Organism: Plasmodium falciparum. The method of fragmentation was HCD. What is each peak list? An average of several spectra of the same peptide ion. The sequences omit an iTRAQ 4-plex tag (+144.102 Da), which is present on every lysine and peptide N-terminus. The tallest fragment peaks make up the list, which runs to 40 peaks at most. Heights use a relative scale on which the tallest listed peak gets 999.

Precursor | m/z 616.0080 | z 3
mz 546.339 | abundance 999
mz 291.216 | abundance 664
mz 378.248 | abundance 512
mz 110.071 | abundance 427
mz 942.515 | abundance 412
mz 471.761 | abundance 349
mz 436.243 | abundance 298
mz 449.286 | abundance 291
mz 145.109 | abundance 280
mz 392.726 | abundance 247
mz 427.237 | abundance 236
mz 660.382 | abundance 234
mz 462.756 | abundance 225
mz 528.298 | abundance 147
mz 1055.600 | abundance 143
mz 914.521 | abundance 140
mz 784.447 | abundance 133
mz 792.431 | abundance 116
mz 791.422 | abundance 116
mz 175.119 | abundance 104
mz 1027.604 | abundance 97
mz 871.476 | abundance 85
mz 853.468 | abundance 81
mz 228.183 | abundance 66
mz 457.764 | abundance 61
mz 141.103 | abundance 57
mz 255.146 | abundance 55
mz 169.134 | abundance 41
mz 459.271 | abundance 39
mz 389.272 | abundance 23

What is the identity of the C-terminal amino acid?
It is lysine (K).

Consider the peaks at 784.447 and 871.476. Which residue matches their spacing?
The separation is 87.029, consistent with serine (S) at residue mass 87.032.

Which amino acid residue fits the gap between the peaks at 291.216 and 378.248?
Observed difference: 87.032. Matching residue: serine (S). Residue mass: 87.032.

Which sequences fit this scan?
  RPISADSAIMNPASK | 0.99

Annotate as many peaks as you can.
546.339 y4, 291.216 y1, 378.248 y2, 942.515 b8, 471.761 b8^2+, 436.243 b7^2+, 449.286 y3, 145.109 intact tag, 392.726 b6^2+, 427.237 b7-H2O^2+, 660.382 y5, 462.756 b8-H2O^2+, 528.298 b9^2+, 1055.600 b9, 914.521 a8, 784.447 b6, 792.431 y6 13C, 791.422 y6, 1027.604 a9, 871.476 b7, 853.468 b7-H2O

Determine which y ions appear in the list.
y1, y2, y3, y4, y5 and y6.

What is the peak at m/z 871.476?
At m/z 871.476 the ion is b7, which denotes the first 7 residues (RPISADS), charge 1+.